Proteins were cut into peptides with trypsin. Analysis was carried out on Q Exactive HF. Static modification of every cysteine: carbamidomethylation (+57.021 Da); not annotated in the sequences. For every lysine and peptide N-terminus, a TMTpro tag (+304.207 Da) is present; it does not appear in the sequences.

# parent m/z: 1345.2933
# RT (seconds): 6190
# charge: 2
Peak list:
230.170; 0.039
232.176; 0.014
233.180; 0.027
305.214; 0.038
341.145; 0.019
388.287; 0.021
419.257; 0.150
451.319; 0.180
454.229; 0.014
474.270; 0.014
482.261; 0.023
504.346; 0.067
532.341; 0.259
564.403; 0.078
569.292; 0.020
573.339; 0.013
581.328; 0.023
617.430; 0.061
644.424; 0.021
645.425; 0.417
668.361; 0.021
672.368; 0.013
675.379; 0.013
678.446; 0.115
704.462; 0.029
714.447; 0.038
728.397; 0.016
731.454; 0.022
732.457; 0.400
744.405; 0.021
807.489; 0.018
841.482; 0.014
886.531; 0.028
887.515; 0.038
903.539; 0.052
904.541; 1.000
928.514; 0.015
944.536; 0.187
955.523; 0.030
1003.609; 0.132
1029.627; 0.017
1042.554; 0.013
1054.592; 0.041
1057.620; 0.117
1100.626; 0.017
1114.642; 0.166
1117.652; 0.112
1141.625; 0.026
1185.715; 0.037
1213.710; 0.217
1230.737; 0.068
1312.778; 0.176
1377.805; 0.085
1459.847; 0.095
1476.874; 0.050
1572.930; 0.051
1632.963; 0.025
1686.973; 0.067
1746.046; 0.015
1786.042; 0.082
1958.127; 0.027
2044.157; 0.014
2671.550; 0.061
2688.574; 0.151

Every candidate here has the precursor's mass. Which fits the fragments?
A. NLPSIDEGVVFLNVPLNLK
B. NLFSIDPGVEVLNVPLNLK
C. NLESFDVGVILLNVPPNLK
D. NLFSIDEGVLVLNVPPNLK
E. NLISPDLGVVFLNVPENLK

E. Matching the b and y ions to the spectrum gives 7 for A, 5 for B, 5 for C, 5 for D and 26 for E.

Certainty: secure
Marked peaks: whole tag = 305.214, internal-PEN = 341.145, b1 = 419.257, y1 = 451.319, internal-PENL = 454.229, internal-VFLN = 474.270, internal-PDLGV = 482.261, a2 = 504.346, b2 = 532.341, y2 = 564.403, internal-PDLGVV = 581.328, a3 = 617.430, b3 = 645.425, y3 = 678.446, a4 = 704.462, b4-H2O = 714.447, b4 = 732.457, y4 = 807.489, y5-H2O = 886.531, y5-NH3 = 887.515, y5 = 904.541, b6 = 944.536, y6 = 1003.609, a7 = 1029.627, b7 = 1057.620, y7-NH3 = 1100.626, b8 = 1114.642, y7 = 1117.652, a9 = 1185.715, b9 = 1213.710, y8 = 1230.737, b10 = 1312.778, y9 = 1377.805, b11 = 1459.847, y10 = 1476.874, b12 = 1572.930, y12 = 1632.963, b13 = 1686.973, y13 = 1746.046, b14 = 1786.042, y15 = 1958.127